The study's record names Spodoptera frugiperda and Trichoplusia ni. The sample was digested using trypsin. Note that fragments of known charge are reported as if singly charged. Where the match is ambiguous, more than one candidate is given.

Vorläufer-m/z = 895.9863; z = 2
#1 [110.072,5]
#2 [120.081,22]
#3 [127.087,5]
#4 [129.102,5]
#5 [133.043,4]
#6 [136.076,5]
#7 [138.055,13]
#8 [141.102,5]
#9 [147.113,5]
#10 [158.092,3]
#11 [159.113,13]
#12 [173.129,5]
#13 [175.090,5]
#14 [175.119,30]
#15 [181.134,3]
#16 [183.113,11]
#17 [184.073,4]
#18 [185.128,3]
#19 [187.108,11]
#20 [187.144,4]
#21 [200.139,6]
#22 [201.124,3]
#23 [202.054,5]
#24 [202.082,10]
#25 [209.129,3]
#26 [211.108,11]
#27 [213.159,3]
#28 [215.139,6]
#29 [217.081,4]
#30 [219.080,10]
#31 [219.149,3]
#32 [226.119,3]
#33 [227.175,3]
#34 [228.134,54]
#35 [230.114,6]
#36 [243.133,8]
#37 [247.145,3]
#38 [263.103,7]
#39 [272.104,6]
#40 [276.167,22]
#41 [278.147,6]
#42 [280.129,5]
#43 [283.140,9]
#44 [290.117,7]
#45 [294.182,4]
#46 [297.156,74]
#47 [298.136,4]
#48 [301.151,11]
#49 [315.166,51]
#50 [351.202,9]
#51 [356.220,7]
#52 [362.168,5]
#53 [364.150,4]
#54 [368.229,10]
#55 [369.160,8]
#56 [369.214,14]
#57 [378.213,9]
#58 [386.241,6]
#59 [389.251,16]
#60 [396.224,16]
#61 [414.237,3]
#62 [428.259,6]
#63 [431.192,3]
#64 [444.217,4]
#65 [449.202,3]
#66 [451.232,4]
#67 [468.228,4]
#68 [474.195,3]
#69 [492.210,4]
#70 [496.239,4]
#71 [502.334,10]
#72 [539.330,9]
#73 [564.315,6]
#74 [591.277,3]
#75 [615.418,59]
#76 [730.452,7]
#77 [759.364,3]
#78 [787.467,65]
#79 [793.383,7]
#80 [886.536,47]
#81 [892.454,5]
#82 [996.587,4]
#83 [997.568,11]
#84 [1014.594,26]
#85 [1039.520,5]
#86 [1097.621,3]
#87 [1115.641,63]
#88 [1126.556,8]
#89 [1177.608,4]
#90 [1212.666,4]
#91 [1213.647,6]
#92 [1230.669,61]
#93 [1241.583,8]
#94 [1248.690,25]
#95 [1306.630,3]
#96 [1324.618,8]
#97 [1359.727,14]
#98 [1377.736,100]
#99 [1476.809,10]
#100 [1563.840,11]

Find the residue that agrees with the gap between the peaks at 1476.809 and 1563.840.
That is a gap of 87.031, so it matches serine (S) (residue mass 87.032).

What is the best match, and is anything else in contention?
LNSVFDTQVGDLLITR
Chance of being right: 0.99

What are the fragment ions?
120.081 → Imm-F
158.092 → y1-NH3+
159.113 → int(SV-CO)
175.119 → y1+
184.073 → int(NS-H2O)
187.108 → int(SV)
187.144 → int(IT-CO)
200.139 → a2+
202.082 → int(NS)
211.108 → b2-NH3+
215.139 → int(IT)
217.081 → int(DT)
219.149 → int(VF-CO)
227.175 → int(LL)
228.134 → b2+
230.114 → int(TQ)
247.145 → int(VF)
263.103 → int(FD)
276.167 → y2+
283.140 → int(NSV-H2O)
297.156 → b3-H2O+
301.151 → int(NSV)
315.166 → b3+
364.150 → int(FDT)
386.241 → a4+
389.251 → y3+
396.224 → b4-H2O+
414.237 → b4+
449.202 → int(SVFD)
492.210 → int(FDTQ)
502.334 → y4+
615.418 → y5+
730.452 → y6+
759.364 → b7-H2O+
787.467 → y7+
886.536 → y8+
996.587 → y9-H2O+
997.568 → y9-NH3+
1014.594 → y9+
1115.641 → y10+
1212.666 → y11-H2O+
1213.647 → y11-NH3+
1230.669 → y11+
1359.727 → y12-H2O+
1377.736 → y12+
1476.809 → y13+
1563.840 → y14+

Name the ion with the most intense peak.
m/z 1377.736 corresponds to y12+, i.e. the last 12 residues (FDTQVGDLLITR), charge 1+.

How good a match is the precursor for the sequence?
The deviation from the calculated m/z of 895.9860 is +0.4 ppm.

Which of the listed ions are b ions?
b2, b3 and b4.

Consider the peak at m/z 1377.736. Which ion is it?
m/z 1377.736 is due to y12+, that is, the last 12 residues (FDTQVGDLLITR), charge 1+.